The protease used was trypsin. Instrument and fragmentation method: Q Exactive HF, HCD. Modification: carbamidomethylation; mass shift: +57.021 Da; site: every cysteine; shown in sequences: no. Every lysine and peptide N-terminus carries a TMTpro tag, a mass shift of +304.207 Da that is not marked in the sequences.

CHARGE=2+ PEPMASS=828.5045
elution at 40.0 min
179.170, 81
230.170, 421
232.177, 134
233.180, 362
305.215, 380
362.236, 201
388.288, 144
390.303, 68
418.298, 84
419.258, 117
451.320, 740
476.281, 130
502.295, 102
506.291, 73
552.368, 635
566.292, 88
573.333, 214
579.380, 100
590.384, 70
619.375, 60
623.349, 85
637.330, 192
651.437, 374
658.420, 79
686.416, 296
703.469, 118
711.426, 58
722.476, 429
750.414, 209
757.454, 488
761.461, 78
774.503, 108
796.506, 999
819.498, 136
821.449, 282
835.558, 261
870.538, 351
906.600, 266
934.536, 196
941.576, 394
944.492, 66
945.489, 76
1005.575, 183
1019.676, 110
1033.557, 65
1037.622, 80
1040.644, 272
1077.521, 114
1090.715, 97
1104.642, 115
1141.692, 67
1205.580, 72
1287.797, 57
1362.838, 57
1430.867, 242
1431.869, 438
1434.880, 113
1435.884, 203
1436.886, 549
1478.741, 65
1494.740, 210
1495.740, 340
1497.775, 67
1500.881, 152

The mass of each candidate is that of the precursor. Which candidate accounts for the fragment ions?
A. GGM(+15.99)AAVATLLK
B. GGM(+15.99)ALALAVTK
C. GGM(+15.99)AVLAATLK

B, which is GGM(+15.99)ALALAVTK.

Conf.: 0.99
Peak assignments: 305.215 -> whole tag, 362.236 -> b1, 419.258 -> b2, 451.320 -> y1, 502.295 -> b3-CH4SO, 552.368 -> y2, 566.292 -> b3, 573.333 -> b4-CH4SO, 619.375 -> y9²⁺, 637.330 -> b4, 651.437 -> y3, 686.416 -> b5-CH4SO, 722.476 -> y4, 750.414 -> b5, 757.454 -> b6-CH4SO, 796.506 -> precursor-CH4SO²⁺, 819.498 -> precursor-H2O²⁺, 821.449 -> b6, 835.558 -> y5, 870.538 -> b7-CH4SO, 906.600 -> y6, 934.536 -> b7, 941.576 -> b8-CH4SO, 1005.575 -> b8, 1019.676 -> y7, 1040.644 -> b9-CH4SO, 1090.715 -> y8, 1104.642 -> b9, 1141.692 -> b10-CH4SO